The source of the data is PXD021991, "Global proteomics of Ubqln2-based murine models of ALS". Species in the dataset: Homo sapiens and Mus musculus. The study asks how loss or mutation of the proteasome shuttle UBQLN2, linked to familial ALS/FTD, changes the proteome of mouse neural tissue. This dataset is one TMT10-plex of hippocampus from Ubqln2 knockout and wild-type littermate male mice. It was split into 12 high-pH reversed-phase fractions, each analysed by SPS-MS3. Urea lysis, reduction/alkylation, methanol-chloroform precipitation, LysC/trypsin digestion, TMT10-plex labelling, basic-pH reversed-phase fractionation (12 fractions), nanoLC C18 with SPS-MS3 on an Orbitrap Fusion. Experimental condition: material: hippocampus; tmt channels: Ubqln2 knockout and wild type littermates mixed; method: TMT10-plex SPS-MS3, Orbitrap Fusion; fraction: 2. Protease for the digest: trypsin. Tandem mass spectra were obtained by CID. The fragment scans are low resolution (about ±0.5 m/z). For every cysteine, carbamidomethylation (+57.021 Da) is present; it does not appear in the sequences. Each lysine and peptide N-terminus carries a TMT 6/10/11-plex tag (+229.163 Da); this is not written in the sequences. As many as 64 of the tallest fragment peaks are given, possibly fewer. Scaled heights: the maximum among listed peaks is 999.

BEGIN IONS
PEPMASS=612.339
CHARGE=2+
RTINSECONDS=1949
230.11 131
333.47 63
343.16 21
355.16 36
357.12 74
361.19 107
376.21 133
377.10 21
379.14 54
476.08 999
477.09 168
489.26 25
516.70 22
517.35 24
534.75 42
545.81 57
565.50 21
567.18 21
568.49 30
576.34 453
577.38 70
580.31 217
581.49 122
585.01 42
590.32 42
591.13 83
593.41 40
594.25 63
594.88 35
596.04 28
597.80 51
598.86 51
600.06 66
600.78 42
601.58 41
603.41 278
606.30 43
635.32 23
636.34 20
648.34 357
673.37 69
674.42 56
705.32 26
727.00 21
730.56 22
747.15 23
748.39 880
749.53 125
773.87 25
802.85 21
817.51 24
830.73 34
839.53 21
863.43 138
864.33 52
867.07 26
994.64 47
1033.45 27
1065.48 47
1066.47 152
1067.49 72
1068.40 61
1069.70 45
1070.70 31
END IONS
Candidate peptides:
1. MDGDVTK | fairly high, 95%
Mods: only the fixed ones; Chemical formula: C46[13C]8H92N10[15N]2O17S; Theoretical neutral mass: 1222.6633 Da; Share of listed intensity explained: 61%; Protein: Leptin receptor (Lepr, P48356); Protein positions: 647-653; Measured neutral mass: 1222.663 Da
Peaks accounted for: b1 at 361.19, y1 at 376.21, y1 isotope at 377.10, b2 at 476.08, b2 isotope at 477.09, y3 at 576.34, y3 isotope at 577.38, prec-H2O^2 at 603.41, b4 at 648.34, y4-H2O at 673.37, y5 at 748.39, y5 isotope at 749.53, y6 at 863.43, y6 isotope at 864.33